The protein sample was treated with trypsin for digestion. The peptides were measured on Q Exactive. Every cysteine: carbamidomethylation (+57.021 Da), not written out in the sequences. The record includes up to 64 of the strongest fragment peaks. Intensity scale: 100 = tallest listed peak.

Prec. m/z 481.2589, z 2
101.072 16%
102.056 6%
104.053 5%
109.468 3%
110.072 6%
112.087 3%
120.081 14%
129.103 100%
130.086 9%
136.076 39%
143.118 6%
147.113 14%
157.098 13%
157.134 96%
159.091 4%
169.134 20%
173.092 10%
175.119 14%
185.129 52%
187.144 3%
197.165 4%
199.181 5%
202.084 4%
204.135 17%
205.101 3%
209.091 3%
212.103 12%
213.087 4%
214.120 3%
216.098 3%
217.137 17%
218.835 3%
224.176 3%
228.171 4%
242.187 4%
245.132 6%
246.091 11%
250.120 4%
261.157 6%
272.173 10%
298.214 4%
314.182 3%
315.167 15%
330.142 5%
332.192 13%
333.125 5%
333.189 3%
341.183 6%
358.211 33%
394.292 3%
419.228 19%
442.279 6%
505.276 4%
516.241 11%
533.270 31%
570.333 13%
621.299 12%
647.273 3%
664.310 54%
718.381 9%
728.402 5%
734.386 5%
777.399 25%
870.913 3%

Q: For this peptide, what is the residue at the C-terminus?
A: K = lysine.

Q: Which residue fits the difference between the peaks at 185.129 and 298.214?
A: Measured gap 113.085 versus residue mass 113.084: a match to leucine or isoleucine (L/I).

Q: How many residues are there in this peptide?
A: Peptide length = 9 residues.

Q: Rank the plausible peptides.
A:
1. ALIMNSQGK, probability 99%

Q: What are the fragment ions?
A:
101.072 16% [imm(Q)]
102.056 6% [unassigned]
104.053 5% [imm(M)]
109.468 3% [unassigned]
110.072 6% [unassigned]
112.087 3% [unassigned]
120.081 14% [unassigned]
129.103 100% [y1-H2O]
130.086 9% [y1-NH3]
136.076 39% [unassigned]
143.118 6% [unassigned]
147.113 14% [y1]
157.098 13% [unassigned]
157.134 96% [a2]
159.091 4% [unassigned]
169.134 20% [unassigned]
173.092 10% [unassigned]
175.119 14% [unassigned]
185.129 52% [b2]
187.144 3% [unassigned]
197.165 4% [unassigned]
199.181 5% [unassigned]
202.084 4% [internal NS]
204.135 17% [y2]
205.101 3% [unassigned]
209.091 3% [unassigned]
212.103 12% [unassigned]
213.087 4% [unassigned]
214.120 3% [unassigned]
216.098 3% [internal SQ]
217.137 17% [internal IM-CO]
218.835 3% [unassigned]
224.176 3% [unassigned]
228.171 4% [unassigned]
242.187 4% [unassigned]
245.132 6% [internal IM]
246.091 11% [internal MN]
250.120 4% [unassigned]
261.157 6% [unassigned]
272.173 10% [unassigned]
298.214 4% [b3]
314.182 3% [y3-H2O]
315.167 15% [y3-NH3]
330.142 5% [internal NSQ]
332.192 13% [y3]
333.125 5% [internal MNS]
333.189 3% [unassigned]
341.183 6% [unassigned]
358.211 33% [unassigned]
394.292 3% [unassigned]
419.228 19% [y4]
442.279 6% [unassigned]
505.276 4% [unassigned]
516.241 11% [y5-NH3]
533.270 31% [y5]
570.333 13% [unassigned]
621.299 12% [unassigned]
647.273 3% [unassigned]
664.310 54% [y6]
718.381 9% [unassigned]
728.402 5% [unassigned]
734.386 5% [unassigned]
777.399 25% [y7]
870.913 3% [unassigned]